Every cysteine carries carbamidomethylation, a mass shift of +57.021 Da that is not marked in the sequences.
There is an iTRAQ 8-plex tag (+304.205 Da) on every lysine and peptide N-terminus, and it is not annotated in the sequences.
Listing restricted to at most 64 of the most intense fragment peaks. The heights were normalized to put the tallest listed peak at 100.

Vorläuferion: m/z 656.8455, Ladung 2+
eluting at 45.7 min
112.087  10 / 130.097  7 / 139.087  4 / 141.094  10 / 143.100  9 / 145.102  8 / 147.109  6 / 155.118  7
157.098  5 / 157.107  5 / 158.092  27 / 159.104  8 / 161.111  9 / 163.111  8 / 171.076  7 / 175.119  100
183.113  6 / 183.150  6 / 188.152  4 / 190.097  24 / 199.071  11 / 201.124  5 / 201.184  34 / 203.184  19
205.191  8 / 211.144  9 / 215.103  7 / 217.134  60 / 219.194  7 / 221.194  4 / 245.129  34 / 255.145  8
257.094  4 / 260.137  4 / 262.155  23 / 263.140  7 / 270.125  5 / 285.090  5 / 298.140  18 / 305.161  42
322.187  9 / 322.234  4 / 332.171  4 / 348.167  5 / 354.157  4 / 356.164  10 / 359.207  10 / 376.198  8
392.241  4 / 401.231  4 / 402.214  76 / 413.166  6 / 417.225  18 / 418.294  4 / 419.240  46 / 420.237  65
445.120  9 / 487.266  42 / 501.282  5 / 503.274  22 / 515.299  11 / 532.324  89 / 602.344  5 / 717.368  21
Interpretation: DM[Oxidation]VDIPFR
ID confidence: 99%
Mods: oxidation on M2
Elemental formula: C51[13C]7H93N14[15N]O17S
Theoretical neutral mass: 1311.6800 Da
Precursor error: -2.7 ppm
Bonds covered: 5 of 7
Neutral mass: 1311.676 Da
Order not shown by the fragments: M2-D4
Fragment matches: 175.119 = y1 | 322.187 = y2 | 419.240 = y3 | 532.324 = y4 | 420.237 = b1 | 157.107 = y1-18 | 158.092 = y1-17 | 305.161 = y2-17 | 401.231 = y3-18 | 402.214 = y3-17 | 515.299 = y4-17 | 503.274 = b2-64 | 602.344 = b3-64 | 717.368 = b4-64 | 392.241 = a1 | 183.150 = internal-IP-28 | 211.144 = internal-IP | 215.103 = internal-VD | 217.134 = internal-PF-28 | 245.129 = internal-PF | 112.087 = imm. R-17

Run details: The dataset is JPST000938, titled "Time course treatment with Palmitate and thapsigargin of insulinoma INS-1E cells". The sample was taken from Rattus rattus. Peptides were generated by digestion with trypsin. How were the spectra acquired? On LTQ Orbitrap Velos, using HCD.